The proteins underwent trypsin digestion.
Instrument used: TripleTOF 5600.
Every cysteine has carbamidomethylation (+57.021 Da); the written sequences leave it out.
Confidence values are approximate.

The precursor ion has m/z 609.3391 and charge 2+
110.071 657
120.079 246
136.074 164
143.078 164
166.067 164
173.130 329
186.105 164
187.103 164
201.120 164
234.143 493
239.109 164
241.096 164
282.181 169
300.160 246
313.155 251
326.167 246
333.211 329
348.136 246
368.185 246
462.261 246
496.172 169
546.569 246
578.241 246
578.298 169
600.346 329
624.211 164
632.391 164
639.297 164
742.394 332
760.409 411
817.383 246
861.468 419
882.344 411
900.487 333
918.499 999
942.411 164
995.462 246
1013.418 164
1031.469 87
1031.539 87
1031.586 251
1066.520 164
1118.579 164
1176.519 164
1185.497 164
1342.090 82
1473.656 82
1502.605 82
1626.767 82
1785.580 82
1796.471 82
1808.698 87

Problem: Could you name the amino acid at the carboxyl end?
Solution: It is lysine (K).

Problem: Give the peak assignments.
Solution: 234.143 = y2 +SK; 333.211 = y3 +V; 462.261 = y4 +E; 760.409 = y7 +QGL; 861.468 = y8 +T; 918.499 = y9 +G; 1031.586 = y10 +L; 900.487 = y9-H2O; 282.181 = b3-H2O; 600.346 = prec-H2O++

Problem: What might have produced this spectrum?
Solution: VSLGTQGLEVSK
P(correct): 99%

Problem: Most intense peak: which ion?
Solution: Assignment for m/z 918.499: y9, i.e. the last 9 residues (GTQGLEVSK), charge 1+.

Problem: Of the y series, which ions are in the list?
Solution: y2, y3, y4, y7, y8, y9 and y10.